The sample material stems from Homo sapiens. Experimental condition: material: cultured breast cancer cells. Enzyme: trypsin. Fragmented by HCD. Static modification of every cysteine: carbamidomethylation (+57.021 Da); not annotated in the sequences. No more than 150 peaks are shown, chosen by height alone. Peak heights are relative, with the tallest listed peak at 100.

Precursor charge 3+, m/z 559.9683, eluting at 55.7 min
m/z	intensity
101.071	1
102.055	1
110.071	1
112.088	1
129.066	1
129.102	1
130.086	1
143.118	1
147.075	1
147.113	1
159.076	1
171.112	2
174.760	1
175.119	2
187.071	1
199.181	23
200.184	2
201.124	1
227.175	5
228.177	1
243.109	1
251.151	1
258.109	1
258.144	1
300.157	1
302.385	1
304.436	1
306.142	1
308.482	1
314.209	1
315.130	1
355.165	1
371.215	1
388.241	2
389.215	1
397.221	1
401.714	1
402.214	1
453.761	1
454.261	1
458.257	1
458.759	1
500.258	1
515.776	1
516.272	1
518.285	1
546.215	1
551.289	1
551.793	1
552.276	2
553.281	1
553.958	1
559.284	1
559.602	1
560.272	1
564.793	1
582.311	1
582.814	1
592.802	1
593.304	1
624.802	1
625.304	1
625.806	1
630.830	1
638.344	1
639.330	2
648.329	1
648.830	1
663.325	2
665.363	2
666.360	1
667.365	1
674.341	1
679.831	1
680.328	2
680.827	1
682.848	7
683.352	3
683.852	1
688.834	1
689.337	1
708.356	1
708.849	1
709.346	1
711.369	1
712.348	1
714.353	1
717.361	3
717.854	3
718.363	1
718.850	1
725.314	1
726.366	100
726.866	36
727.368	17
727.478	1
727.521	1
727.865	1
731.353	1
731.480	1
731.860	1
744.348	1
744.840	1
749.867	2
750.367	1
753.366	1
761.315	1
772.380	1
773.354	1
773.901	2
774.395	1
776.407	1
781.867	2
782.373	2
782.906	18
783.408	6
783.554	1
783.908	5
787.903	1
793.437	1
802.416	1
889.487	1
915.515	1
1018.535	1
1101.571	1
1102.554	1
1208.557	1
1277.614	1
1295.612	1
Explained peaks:
- 101.07: Q immonium
- 102.06: E immonium
- 112.09: R-NH3 immonium
- 159.08: EG-CO internal
- 175.12: y(1)
- 187.07: EG internal
- 199.18: a(2)
- 200.18: a(2) isotope
- 201.12: IS internal
- 227.18: b(2)
- 228.18: b(2) isotope
- 243.11: NQ internal
- 258.11: QE internal
- 314.21: b(3)
- 371.22: y(3)-NH3
- 388.24: y(3)
- 397.22: y(6)^2
- 453.76: y(7)^2
- 454.26: y(7)^2 isotope
- 500.26: y(4)-NH3
- 518.29: y(8)^2
- 582.31: y(9)^2
- 582.81: y(9)^2 isotope
- 639.33: y(10)^2
- 663.33: y(5)-NH3
- 674.34: y(11)-NH3^2
- 682.85: y(11)^2
- 683.35: y(11)^2 isotope
- 683.85: y(11)^2 2nd isotope
- 717.36: y(12)-H2O^2
- 717.85: y(12)-NH3^2
- 726.37: y(12)^2
- 726.87: y(12)^2 isotope
- 727.37: y(12)^2 2nd isotope
- 727.87: y(12)^2 3rd isotope
- 772.38: b(7)
- 773.90: y(13)-H2O^2
- 776.41: y(6)-NH3
- 782.91: y(13)^2
- 783.41: y(13)^2 isotope
- 783.91: y(13)^2 2nd isotope
- 793.44: y(6)
- 889.49: y(7)-NH3
- 1018.54: y(8)-NH3
Peptide: IISSNQELIYEGRR
Confidence: 99%
Calculated mass: 1676.8846 Da
Mass error: -0.9 ppm
Intensity explained: 82%
Backbone bonds with an ion: 10 of 13
Protein match: Serine/threonine-protein kinase TBK1 (TBK1, Q9UHD2)
Position in protein: 345-358
Organism: Homo sapiens
Precursor neutral mass: 1676.883 Da
Likely interfering peptide: LGEQM[+15.9949]ADLHLYNQK, 3+, precursor 559.27. Ions: y(1) 147.11, b(2) 171.11, b(3) 300.16, y(3) 389.22, y(4) 552.28, y(5) 665.36, b(7) 761.32, y(6) 802.42, y(9) 1101.57